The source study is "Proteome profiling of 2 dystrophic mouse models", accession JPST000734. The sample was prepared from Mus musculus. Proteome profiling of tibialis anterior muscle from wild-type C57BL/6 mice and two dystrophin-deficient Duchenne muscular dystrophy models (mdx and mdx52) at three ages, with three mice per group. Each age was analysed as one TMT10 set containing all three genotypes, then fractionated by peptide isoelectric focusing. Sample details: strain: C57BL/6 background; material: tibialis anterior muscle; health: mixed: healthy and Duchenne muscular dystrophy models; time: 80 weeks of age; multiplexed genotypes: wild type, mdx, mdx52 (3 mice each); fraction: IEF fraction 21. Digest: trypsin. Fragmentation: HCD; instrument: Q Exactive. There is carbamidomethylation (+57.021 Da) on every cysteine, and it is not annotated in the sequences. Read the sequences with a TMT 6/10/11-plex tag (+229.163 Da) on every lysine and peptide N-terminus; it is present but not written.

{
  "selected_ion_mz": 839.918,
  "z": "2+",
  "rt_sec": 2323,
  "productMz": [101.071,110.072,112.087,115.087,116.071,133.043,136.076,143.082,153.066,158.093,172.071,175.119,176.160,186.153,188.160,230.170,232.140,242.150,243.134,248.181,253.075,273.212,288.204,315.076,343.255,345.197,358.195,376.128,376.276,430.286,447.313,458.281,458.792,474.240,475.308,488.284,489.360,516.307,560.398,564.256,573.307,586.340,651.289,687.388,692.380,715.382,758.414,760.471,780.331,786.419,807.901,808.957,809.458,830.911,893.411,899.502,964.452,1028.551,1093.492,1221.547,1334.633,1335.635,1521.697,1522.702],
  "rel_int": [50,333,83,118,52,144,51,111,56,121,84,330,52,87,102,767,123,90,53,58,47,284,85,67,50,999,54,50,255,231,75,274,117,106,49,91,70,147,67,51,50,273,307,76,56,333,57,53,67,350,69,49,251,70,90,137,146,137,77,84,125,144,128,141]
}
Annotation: 175.119 -> y1 +R; 564.256 -> y4 +CQT; 651.289 -> y5 +S; 780.331 -> y6 +E; 893.411 -> y7 +L; 964.452 -> y8 +A; 1093.492 -> y9 +E; 1221.547 -> y10 +Q; 1334.633 -> y11 +I; 345.197 -> b1 +D; 458.281 -> b2 +I; 586.340 -> b3 +Q; 715.382 -> b4 +E; 786.419 -> b5 +A; 899.502 -> b6 +L; 1028.551 -> b7 +E; 158.093 -> y1-NH3; 430.286 -> a2; 687.388 -> a4; 830.911 -> precursor-H2O²⁺; 242.150 -> internal IQ; 243.134 -> internal LE; 376.128 -> internal SCQ; 101.071 -> Imm-Q; 112.087 -> Imm-R-NH3; 133.043 -> Imm-C(cam); 230.170 -> whole tag; 1335.635 -> y11 13C
Leading candidate: DIQEALESCQTR (secure)
Mods: only the fixed ones
Molecular formula: C65[13C]4H116N19[15N]O26S
Matched intensity: 61%
From protein: Transmembrane and coiled-coil domain protein 3 (Tmcc3, Q8R310)
Protein positions: 375-386
Protein's organism: Mus musculus